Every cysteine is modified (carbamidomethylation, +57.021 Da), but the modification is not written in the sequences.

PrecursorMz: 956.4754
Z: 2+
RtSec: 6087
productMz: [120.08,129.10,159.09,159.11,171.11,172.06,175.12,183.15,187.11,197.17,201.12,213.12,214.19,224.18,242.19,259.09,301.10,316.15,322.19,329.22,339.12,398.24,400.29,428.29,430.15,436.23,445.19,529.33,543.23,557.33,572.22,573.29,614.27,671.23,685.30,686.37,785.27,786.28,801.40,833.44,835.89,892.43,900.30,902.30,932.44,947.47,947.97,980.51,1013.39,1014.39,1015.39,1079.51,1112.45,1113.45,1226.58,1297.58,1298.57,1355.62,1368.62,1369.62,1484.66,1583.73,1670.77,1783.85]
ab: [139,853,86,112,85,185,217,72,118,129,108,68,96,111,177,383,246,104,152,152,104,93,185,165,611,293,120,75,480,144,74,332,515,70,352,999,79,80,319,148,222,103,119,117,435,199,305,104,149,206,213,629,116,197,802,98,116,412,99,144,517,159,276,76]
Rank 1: KLSVEEFFMDLHNFR
Conf.: near certain
Calculated monoisotopic mass: 1910.9349 Da; Precursor error: +0.7 ppm; Organism: Homo sapiens
Labelled peaks: Imm-F = 120.08; int SV-CO = 159.11; y1 = 175.12; int SV = 187.11; int LS = 201.12; a2 = 214.19; b2-H2O = 224.18; b2 = 242.19; int EE = 259.09; int SVE = 316.15; y2 = 322.19; b3 = 329.22; a4 = 400.29; b4 = 428.29; y3 = 436.23; int SVEE = 445.19; a5 = 529.33; b5 = 557.33; y4 = 573.29; b6 = 686.37; y6 = 801.40; b7 = 833.44; y13^2+ = 835.89; y14^2+ = 892.43; y7 = 932.44; prec-H2O^2+ = 947.47; prec-NH3^2+ = 947.97; b8 = 980.51; y8 = 1079.51; b10 = 1226.58; y10 = 1355.62; y11 = 1484.66; y12 = 1583.73; y13 = 1670.77; y14 = 1783.85

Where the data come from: The sample was prepared from Homo sapiens. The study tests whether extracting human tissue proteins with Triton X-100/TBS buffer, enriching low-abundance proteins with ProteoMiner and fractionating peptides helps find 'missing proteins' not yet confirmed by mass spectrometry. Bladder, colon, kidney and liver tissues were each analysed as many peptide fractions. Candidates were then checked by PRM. Recorded for this sample: material: bladder tissue; method: LC-MS/MS, Q Exactive HF. The digest was prepared with trypsin. Ions fragmented via HCD.